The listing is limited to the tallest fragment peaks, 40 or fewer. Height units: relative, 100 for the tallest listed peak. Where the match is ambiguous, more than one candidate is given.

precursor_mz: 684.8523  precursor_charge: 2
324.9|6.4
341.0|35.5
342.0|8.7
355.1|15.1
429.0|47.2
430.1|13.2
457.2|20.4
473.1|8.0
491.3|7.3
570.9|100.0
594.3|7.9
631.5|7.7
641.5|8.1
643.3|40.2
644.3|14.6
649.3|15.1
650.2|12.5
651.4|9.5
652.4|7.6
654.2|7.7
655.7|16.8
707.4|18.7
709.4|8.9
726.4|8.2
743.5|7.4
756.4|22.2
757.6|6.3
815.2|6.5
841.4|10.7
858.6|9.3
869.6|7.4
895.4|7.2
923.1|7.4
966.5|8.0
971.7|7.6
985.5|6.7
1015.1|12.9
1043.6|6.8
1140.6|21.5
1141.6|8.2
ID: NNPC(+71.04)LIGEPGVGK
Estimated probability: 75%
Next best: nothing close
Assignments: y5 457.2, y11++ 570.9, y7 643.3, y7 isotope 644.3, b6-NH3 709.4, b6 726.4, y8 756.4, y8 isotope 757.6, y9 869.6, b8-NH3 895.4, y10 1043.6, y11 1140.6, y11 isotope 1141.6

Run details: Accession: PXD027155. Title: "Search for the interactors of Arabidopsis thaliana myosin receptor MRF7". The sample was taken from Arabidopsis thaliana. Sample conditions: strain: Col-0; material: whole seedlings; genotype: wild type; treatment: GFP-Trap pull-down; time: 2 weeks; medium: half-strength MS agar; extract: GFP-Trap co-immunoprecipitate, in-gel trypsin digest. Enzyme used for proteolysis: trypsin. Precursors were fragmented using CID; instrument: LTQ Orbitrap Velos. Low-resolution MS/MS; allow 0.5 m/z on fragment masses.